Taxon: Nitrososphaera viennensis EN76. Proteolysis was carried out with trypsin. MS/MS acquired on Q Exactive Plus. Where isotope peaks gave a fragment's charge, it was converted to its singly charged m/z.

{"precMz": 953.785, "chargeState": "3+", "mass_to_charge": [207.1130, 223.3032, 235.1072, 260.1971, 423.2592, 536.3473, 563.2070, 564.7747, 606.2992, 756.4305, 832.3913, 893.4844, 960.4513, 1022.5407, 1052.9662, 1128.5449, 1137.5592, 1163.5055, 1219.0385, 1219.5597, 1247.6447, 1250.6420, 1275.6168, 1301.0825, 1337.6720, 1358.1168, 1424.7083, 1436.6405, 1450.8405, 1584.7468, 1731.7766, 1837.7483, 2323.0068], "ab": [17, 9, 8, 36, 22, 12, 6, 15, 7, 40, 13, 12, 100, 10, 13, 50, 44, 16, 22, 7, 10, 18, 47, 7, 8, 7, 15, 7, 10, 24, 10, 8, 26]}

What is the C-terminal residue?
K, lysine.

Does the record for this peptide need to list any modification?
Yes; carbamidomethylation on C12.

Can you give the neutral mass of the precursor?
Evaluating 3 × (m/z − 1.00728) gives 2858.333 Da.

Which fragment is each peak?
ion	m/z
y2+	260.20
y3+	423.26
y4+	536.35
y6+	756.43
y7+	893.48
y8+	1022.54
y9+	1137.56
y10+	1250.64
y11+	1337.67
y12+	1424.71
y13+	1584.75
b2+	235.11
b5+	606.30
b7+	832.39
b8+	960.45
b10+	1128.54
b10++	564.77
b11+	1275.62
b21++	1219.04
a2+	207.11

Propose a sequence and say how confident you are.
YASQRPEQPAFC(cam)SSLDEHGYIYLK - 0.99

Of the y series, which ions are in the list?
y2, y3, y4, y6, y7, y8, y9, y10, y11, y12 and y13.